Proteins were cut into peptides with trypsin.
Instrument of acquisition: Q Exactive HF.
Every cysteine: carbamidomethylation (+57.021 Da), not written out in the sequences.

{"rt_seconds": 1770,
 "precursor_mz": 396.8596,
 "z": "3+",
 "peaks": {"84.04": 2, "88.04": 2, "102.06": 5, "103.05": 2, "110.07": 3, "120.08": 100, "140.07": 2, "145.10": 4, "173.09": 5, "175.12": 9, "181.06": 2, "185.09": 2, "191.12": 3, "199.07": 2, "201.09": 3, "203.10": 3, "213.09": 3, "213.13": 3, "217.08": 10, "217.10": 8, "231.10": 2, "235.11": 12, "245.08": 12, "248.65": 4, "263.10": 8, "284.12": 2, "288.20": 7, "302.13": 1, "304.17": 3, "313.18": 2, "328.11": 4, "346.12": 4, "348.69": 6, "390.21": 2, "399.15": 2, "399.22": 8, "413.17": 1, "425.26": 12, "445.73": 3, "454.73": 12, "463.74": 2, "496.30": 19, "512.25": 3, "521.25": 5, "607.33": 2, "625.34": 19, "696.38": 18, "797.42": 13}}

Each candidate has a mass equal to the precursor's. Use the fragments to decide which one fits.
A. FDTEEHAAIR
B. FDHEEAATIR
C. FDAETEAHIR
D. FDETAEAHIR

The answer is D. The b and y ion matches total 7 for A, 5 for B, 11 for C and 15 for D.

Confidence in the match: 0.99
Fragment ions: 84.04 imm E-H2O; 88.04 imm D; 102.06 imm E; 110.07 imm H; 120.08 imm F; 145.10 internal TA-CO; 173.09 internal TA; 175.12 y1; 201.09 internal AE; 203.10 internal ET-CO; 213.09 internal ET-H2O; 213.13 y3^2; 217.08 internal DE-CO; 231.10 internal ET; 235.11 a2; 245.08 internal DE; 248.65 y4^2; 263.10 b2; 284.12 internal ETA-H2O; 288.20 y2; 302.13 internal ETA; 304.17 y5-H2O^2; 313.18 y5^2; 328.11 internal DET-H2O; 346.12 internal DET; 348.69 y6^2; 390.21 y7-H2O^2; 399.22 y7^2; 425.26 y3; 454.73 y8-H2O^2; 463.74 y8^2; 496.30 y4; 512.25 y9-H2O^2; 521.25 y9^2; 607.33 y5-H2O; 625.34 y5; 696.38 y6; 797.42 y7